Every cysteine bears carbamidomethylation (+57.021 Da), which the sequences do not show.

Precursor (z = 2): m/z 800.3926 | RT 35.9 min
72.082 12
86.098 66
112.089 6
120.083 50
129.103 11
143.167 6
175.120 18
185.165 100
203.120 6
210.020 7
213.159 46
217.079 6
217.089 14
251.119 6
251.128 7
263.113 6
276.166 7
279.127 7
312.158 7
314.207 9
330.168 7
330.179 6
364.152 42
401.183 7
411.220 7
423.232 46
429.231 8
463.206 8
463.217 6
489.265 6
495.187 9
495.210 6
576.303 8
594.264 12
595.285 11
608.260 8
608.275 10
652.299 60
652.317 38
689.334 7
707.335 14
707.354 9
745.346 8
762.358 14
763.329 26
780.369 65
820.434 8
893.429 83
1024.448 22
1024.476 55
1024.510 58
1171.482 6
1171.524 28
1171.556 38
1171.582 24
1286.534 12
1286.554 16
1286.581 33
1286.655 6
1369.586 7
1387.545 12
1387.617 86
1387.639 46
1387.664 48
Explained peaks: 175.120 (y1), 276.166 (y2), 423.232 (y3), 595.285 (y5), 652.299 (y6), 780.369 (y7), 1024.476 (y9), 1171.556 (y10), 1286.581 (y11), 1387.639 (y12), 213.159 (b2), 314.207 (b3), 429.231 (b4), 576.303 (b5), 707.335 (b6), 820.434 (b7), 762.358 (y7-H2O), 763.329 (y7-NH3), 411.220 (b4-H2O), 689.334 (b6-H2O), 185.165 (a2), 330.168 (int(ITD)), 364.152 (int(TDF)), 495.187 (int(TDFM)), 72.082 (imm. V), 86.098 (imm. L/I), 120.083 (imm. F)
Leading candidate: VITDFMLQGGDFTR
Probability correct: 0.99
Other possibilities: n/a
Chemical formula: C71H110N18O22S
Precursor mass error: -3.5 ppm
Matched intensity: 57%
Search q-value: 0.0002

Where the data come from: This sample is of Streptomyces globisporus origin. Peptides were generated by digestion with trypsin. Acquisition instrument: TripleTOF 5600.